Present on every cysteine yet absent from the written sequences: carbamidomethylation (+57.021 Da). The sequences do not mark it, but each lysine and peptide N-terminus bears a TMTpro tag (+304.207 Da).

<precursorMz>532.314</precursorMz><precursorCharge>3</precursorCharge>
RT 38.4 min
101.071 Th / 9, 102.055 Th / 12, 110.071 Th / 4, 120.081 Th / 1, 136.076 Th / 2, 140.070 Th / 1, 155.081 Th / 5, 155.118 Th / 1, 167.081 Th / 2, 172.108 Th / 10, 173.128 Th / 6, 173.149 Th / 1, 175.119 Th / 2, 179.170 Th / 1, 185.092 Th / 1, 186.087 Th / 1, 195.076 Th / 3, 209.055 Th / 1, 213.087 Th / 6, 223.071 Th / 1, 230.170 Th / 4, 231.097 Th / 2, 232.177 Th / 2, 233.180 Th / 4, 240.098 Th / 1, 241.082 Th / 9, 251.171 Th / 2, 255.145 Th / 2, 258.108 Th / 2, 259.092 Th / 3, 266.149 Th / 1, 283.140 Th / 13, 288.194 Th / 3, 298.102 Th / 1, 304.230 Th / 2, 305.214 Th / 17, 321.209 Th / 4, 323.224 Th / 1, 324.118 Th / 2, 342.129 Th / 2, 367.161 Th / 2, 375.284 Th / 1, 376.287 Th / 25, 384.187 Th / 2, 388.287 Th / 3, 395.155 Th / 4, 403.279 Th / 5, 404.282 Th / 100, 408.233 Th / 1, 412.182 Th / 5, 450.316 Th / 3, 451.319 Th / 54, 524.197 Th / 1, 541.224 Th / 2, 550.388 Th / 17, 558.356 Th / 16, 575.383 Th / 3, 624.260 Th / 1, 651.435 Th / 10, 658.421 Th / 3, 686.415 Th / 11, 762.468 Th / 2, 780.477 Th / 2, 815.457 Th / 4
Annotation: y1 +K 451.319; y2 +V 550.388; y3 +T 651.435; y4 +E 780.477; b1 +V 404.282; b3 +PG 558.356; b4 +Q 686.415; b5 +E 815.457; y4-H2O 762.468; a1 376.287; a4 658.421; int PG 155.081; int GQ 186.087; int ET-H2O 213.087; int ET 231.097; int QE-H2O 240.098; int EE-H2O 241.082; int QE 258.108; int EE 259.092; int PGQ 283.140; int PGQE 412.182; int PGQEE 541.224; imm(Q) 101.071; imm(E) 102.055; tag ion 305.214
Putative peptide: VPGQEETVK
Estimated probability: 0.99
Elemental formula: C58[13C]14H121N13[15N]4O22 | Explained intensity: 78% | Precursor neutral mass: 1593.920 Da | Order not shown by the fragments: P2-G3

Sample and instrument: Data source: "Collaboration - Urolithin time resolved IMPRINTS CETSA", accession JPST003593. Sample from Homo sapiens. The sample: strain: HEK293; material: cells; fraction: 8. The proteins had been digested by trypsin. The spectra come from Q Exactive, and fragmentation was by HCD.